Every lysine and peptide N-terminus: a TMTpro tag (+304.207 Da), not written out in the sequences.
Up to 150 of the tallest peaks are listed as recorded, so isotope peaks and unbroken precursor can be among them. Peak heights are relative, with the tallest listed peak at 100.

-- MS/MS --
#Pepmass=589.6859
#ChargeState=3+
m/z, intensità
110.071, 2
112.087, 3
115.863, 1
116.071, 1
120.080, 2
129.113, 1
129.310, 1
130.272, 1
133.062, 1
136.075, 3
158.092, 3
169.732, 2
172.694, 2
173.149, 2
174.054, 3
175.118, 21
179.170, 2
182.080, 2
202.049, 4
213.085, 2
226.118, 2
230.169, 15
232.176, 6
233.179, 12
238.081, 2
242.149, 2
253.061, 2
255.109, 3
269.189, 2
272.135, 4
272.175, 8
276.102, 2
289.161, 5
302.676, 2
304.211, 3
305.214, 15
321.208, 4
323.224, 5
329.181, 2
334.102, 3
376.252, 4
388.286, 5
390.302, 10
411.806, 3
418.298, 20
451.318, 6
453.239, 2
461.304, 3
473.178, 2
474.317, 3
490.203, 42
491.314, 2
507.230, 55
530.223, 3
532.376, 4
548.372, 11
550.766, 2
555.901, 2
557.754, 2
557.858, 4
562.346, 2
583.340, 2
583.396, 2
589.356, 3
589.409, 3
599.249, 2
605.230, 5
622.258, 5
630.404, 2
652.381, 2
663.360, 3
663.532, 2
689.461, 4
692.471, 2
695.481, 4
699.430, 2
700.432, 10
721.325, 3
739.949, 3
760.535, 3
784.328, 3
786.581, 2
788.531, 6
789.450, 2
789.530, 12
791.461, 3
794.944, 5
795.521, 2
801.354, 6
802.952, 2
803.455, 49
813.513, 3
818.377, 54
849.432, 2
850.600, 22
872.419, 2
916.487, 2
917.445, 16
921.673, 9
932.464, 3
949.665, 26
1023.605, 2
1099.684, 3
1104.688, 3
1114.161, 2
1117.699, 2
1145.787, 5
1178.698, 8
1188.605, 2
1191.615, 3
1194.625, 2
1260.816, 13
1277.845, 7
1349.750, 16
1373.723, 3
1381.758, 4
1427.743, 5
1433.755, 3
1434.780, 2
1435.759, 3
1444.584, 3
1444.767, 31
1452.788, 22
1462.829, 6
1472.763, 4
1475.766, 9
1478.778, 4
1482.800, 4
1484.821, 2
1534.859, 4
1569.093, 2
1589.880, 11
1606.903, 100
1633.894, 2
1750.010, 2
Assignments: 112.087 -> immonium R-NH3, 129.113 -> immonium R, 158.092 -> y1-NH3, 175.118 -> y1, 272.135 -> y2-NH3, 289.161 -> y2, 305.214 -> cleaved tag, 390.302 -> a1, 418.298 -> b1, 490.203 -> y3-NH3, 507.230 -> y3, 530.223 -> internal-PVDW[+31.9898], 605.230 -> y4-NH3, 622.258 -> y4, 721.325 -> y5, 739.949 -> b7++, 801.354 -> y6-NH3, 818.377 -> y6, 850.600 -> b2, 917.445 -> y7, 921.673 -> a3, 949.665 -> b3, 1145.787 -> b5, 1260.816 -> b6, 1349.750 -> y8
Peptide: IKVPVDW[+31.9898]NR (confidence 0.90)
Modifications: dioxidation on W7 | Molecular formula: C68[13C]14H133N17[15N]4O21 | Error: +1.3 ppm | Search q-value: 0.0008 | Protein: Plastin-2 (Lcp1, Q61233) | Species: Mus musculus | Residues whose order the peaks leave open: none

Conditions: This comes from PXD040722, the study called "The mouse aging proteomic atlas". The analysed material came from Mus musculus. The sample: strain: C57BL/6J; genotype: wild type; mixed in run: ages 6, 15, 24 and 30 months. Protein cleavage by trypsin. Instrument used: Orbitrap Fusion Lumos.